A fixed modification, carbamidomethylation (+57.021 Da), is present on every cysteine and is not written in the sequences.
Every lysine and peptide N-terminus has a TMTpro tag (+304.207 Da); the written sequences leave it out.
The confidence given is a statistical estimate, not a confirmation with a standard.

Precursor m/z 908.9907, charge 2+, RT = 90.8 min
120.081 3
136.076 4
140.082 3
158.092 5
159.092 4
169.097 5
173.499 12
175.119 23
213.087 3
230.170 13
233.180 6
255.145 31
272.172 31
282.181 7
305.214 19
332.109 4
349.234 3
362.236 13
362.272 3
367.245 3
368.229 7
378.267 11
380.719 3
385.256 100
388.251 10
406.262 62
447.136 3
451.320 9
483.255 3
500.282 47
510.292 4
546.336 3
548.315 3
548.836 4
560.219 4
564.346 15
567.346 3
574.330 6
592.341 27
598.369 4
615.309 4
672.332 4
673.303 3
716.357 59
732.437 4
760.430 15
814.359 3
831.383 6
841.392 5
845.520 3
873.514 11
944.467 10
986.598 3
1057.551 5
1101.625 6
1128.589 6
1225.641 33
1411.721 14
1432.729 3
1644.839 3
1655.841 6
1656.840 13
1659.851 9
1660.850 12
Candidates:
1) TWPAIIDTDDLPR [0.99]
Modified residues: only the fixed ones
Theoretical neutral mass: 1815.9692 Da
Explained intensity: 79%
Cleavages seen: 12 of 12
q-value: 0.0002
Source protein: Disco-interacting protein 2 homolog B (Dip2b, A0ABK0M0J6)
Protein positions: 1168-1180
Matched peaks: y1 at 175.119, y2 at 272.172, y3 at 385.256, y4 at 500.282, y5 at 615.309, y6 at 716.357, y7 at 831.383, y8 at 944.467, y9 at 1057.551, y10 at 1128.589, y11 at 1225.641, y12 at 1411.721, b1 at 406.262, b2 at 592.341, b4 at 760.430, b5 at 873.514, b6 at 986.598, b7 at 1101.625, b10 at 1432.729, y1-NH3 at 158.092, y2-NH3 at 255.145, y3-H2O at 367.245, y3-NH3 at 368.229, y4-NH3 at 483.255, y7-NH3 at 814.359, b2-H2O at 574.330, a1 at 378.267, a2 at 564.346, a4 at 732.437, a5 at 845.520, PA internal at 169.097, PAI internal at 282.181, DTD internal at 332.109, DTDD internal at 447.136, PAIID internal at 510.292, immonium W at 159.092, whole tag at 305.214

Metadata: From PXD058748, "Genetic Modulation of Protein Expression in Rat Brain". Biological source: Rattus norvegicus. Peptides were produced with trypsin as the protease. Instrument = Orbitrap Fusion; fragmentation = HCD.